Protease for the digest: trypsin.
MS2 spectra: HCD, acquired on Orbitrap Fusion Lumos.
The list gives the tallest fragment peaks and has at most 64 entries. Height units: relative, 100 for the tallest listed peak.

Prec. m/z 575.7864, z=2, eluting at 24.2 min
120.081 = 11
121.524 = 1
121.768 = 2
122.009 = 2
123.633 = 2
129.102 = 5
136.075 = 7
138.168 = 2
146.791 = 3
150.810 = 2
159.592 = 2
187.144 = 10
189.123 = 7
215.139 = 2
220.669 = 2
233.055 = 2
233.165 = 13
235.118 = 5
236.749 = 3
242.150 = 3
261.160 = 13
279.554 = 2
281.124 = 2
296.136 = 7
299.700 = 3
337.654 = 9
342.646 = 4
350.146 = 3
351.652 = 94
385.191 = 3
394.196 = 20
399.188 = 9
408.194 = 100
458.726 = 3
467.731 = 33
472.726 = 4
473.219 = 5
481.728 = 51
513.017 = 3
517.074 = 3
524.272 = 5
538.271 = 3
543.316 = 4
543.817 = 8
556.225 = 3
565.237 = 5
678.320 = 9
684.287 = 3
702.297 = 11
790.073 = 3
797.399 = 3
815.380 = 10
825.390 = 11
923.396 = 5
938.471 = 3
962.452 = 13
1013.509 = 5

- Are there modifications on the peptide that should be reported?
  Nope.

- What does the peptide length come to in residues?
  10 amino acid residues.

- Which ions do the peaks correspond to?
  120.081 F immonium, 189.123 y2, 233.165 internal LF-CO, 235.118 b2, 242.150 internal QL, 261.160 internal LF, 342.646 b6-H2O 2+, 350.146 b3, 351.652 b6 2+, 399.188 b7-H2O 2+, 408.194 b7 2+, 458.726 y8 2+, 472.726 b8-H2O 2+, 473.219 b8-NH3 2+, 481.728 b8 2+, 538.271 b9 2+, 556.225 b5-H2O, 565.237 internal PDSHQ, 678.320 internal PDSHQL, 684.287 b6-H2O, 702.297 b6, 815.380 b7, 962.452 b8, 1013.509 y9

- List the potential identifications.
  {"HPDSHQLFIG": "99%"}

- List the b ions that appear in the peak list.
  b2, b3, b6, b7, b8 and b9.